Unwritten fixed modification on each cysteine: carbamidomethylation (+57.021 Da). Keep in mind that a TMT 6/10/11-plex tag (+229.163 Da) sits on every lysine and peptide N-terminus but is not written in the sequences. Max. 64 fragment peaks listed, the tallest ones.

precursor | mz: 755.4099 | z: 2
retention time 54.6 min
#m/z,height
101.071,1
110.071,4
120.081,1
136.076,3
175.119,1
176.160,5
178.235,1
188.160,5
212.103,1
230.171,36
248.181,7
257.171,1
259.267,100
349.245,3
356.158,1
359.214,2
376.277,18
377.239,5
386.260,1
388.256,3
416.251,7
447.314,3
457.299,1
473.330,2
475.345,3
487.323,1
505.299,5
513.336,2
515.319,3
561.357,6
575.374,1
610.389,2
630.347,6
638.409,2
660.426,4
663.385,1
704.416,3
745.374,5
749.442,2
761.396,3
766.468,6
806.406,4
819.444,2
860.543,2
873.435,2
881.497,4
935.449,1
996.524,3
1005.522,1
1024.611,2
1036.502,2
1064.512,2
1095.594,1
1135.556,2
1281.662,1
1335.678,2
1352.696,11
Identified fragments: 376.277 y1, 447.314 y2, 575.374 y3, 704.416 y4, 819.444 y5, 1005.522 y6, 377.239 b1, 505.299 b2, 806.406 b4, 935.449 b5, 349.245 a1, 663.385 a3, 101.071 imm. Q, 120.081 imm. F, 230.171 tag ion
Best match: FQWDEQAK (confidence 0.99)
PTMs: only the fixed ones; Elemental formula: C64[13C]8H106N14[15N]2O19; Calculated mass: 1508.8029 Da; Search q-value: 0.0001; Protein: Aerobic glycerol-3-phosphate dehydrogenase (glpD, P18158); Position in protein: 528-535; Observed mass: 1508.805 Da

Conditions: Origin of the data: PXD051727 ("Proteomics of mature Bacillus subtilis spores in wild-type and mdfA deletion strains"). Organism: Bacillus subtilis PY79. Conditions of this sample: strain: PY79; material: mature spores; extract: high pH reversed-phase peptide fraction; fraction: 4. The digest was prepared with trypsin. Instrument = Orbitrap Fusion.